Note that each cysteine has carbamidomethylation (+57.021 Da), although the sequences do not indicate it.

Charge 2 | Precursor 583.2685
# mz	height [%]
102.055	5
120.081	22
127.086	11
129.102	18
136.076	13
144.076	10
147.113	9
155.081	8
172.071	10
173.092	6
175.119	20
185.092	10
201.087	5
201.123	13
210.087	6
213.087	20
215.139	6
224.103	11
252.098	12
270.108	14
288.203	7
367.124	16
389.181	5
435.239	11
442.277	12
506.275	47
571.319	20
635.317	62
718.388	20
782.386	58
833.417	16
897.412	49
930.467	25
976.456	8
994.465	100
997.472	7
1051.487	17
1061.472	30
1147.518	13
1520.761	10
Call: NGPDFEAM[Oxidation]IR
P(correct): 0.99
Alternatives: none close
Monoisotopic mass: 1164.5234 Da; Share of listed intensity explained: 81%; Cleavages seen: 9 of 9
Peak labels:
175.119 y1 +R
288.203 y2 +I
435.239 y3 +M[Oxidation]
506.275 y4 +A
635.317 y5 +E
782.386 y6 +F
897.412 y7 +D
994.465 y8 +P
1051.487 y9 +G
172.071 b2 +NG
442.277 y4-CH4SO
571.319 y5-CH4SO
718.388 y6-CH4SO
833.417 y7-CH4SO
930.467 y8-CH4SO
976.456 y8-H2O
252.098 b3-NH3
367.124 b4-NH3
144.076 a2
127.086 int GP-CO
155.081 int GP
173.092 int EA-CO
185.092 int PD-CO
201.087 int EA
213.087 int PD
270.108 int GPD
102.055 E immonium
120.081 F immonium

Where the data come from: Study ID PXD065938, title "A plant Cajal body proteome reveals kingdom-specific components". Origin (species): Nicotiana benthamiana. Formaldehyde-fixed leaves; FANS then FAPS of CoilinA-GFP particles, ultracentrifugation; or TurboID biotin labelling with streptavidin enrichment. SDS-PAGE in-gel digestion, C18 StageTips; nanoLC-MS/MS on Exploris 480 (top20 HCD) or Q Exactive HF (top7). The peptides come from proteins digested with trypsin. The software merged each recognised isotope cluster into one peak at charge 1.